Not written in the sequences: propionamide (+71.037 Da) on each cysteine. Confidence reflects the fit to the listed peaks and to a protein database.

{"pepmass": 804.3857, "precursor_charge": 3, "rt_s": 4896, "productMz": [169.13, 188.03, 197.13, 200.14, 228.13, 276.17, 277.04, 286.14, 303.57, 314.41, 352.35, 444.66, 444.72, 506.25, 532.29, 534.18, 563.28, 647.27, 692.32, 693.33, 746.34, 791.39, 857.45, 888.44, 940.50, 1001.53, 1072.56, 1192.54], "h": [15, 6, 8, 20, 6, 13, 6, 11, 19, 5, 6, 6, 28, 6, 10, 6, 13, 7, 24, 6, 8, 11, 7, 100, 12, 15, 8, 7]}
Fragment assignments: 276.17 [y2]; 506.25 [y4]; 563.28 [y5]; 692.32 [y6]; 791.39 [y7]; 888.44 [y8]; 444.72 [y8²⁺]; 1001.53 [y9]; 1072.56 [y10]; 746.34 [b7]; 1192.54 [b11]; 169.13 [internal-PV-CO]; 197.13 [internal-PV]; 286.14 [internal-VEG]
Match: VDGETMIIMDSFALPVEGTETR
Estimated probability: 90%
Formula: C103H167N25O37S2; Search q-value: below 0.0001; Taxon: Bos taurus; Precursor neutral mass: 2410.135 Da

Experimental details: The sample was prepared from Bos taurus. The sample: strain: German Holstein; material: kidney cortex and medulla; medium: total mixed ration, 15% crude protein. Cleaved with trypsin. Instrument: Q Exactive HF.